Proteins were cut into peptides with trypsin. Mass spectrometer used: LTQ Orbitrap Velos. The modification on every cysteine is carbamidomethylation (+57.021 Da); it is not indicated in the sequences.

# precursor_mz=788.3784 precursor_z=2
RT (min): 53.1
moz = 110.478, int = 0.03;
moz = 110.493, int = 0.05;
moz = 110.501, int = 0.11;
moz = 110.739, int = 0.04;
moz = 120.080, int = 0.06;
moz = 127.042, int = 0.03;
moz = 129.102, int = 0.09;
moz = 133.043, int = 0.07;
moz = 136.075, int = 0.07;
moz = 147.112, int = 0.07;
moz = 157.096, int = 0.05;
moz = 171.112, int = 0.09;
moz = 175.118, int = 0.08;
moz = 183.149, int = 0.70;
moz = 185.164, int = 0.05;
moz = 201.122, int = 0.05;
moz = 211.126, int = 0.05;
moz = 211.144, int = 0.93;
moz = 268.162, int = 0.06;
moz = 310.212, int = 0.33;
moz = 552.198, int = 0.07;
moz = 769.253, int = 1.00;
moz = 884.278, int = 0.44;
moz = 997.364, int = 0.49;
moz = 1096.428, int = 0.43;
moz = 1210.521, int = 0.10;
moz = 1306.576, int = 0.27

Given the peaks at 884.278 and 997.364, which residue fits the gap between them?
It works out to 113.086, which fits leucine or isoleucine (L/I) (residue mass 113.084).

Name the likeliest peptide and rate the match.
LGVPLVLDGCGCCR
Assignment confidence: almost certain, 99%

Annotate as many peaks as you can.
mz,ion
129.102,internal GV-CO
133.043,imm(C(cam))
157.096,internal GV
171.112,b2
175.118,y1
183.149,internal PL-CO
211.144,internal PL
310.212,internal VPL
552.198,y4
769.253,y6
884.278,y7
997.364,y8
1096.428,y9
1306.576,y11

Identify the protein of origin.
CCN family member 5 (CCN5, O76076), residues 41 to 54.

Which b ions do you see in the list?
b2.

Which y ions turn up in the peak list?
y1, y4, y6, y7, y8, y9 and y11.

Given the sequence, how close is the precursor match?
A theoretical m/z of 788.3756 puts the error at +3.5 ppm.